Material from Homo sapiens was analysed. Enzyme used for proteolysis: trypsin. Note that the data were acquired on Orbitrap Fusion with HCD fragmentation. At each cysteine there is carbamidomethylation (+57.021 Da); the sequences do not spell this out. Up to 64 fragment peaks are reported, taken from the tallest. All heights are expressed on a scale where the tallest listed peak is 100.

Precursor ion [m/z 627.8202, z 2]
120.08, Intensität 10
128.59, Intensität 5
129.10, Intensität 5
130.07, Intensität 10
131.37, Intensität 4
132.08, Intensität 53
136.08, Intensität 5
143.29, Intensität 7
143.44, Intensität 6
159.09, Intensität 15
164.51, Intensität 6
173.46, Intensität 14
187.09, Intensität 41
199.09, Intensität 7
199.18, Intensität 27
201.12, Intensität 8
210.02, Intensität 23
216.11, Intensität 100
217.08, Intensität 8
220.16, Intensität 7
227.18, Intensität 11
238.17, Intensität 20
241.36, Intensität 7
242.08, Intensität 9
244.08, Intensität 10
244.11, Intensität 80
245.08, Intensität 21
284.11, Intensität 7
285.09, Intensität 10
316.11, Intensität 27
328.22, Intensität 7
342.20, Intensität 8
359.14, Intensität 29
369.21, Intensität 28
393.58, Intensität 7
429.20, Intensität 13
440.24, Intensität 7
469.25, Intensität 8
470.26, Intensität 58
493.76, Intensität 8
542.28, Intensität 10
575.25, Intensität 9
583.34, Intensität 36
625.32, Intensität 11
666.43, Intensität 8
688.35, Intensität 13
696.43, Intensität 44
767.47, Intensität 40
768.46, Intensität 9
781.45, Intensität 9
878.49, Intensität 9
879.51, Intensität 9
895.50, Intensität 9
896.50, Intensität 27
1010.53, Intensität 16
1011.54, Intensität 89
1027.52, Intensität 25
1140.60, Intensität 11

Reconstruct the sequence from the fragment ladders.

The precursor appears at m/z 627.8202 with charge 2+; its neutral mass is 1253.626 Da.

Beginning at water plus a proton (19.018), read the y ions from the C-terminus:
y 238.17: +219.15 = an unread stretch
y 369.21: +131.04 = M
y 470.26: +101.05 = T
y 583.34: +113.08 = L/I
y 696.43: +113.09 = L/I
y 767.47: +71.04 = A
y 896.50: +129.03 = E
y 1011.54: +115.04 = D
MH+ minus the last y ion: 243.09 = a gap that may be D + Q, or E + N, or G + W (this step gives no order)

b ladder, starting at 1.007 for a proton, read from the N-terminus:
b2 244.11: +243.10 = a gap that may be D + K, or D + Q, or E + N, or G + W (this step gives no order)
b3 359.14: +115.03 = D

From these steps alone: [gap 243.10]DEALLTM[gap 219.15]. Mass does not tell L from I, so L stands for either.

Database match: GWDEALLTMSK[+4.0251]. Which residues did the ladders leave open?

243.10 = GW (calculated 243.101)
219.15 = SK[+4.0251] (calculated 219.152)
Its calculated mass is 1253.626 Da, and the precursor gives 1253.626.

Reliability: near certain
Assignments:
159.09,Imm-W
199.18,internal LL-CO
216.11,a2
217.08,internal DE-CO
220.16,y2-H2O
227.18,internal LL
238.17,y2
244.11,b2
245.08,internal DE
316.11,internal DEA
328.22,internal LLT
359.14,b3
369.21,y3
429.20,internal DEAL
440.24,y8-NH3^2
470.26,y4
583.34,y5
696.43,y6
767.47,y7
878.49,y8-H2O
896.50,y8
1011.54,y9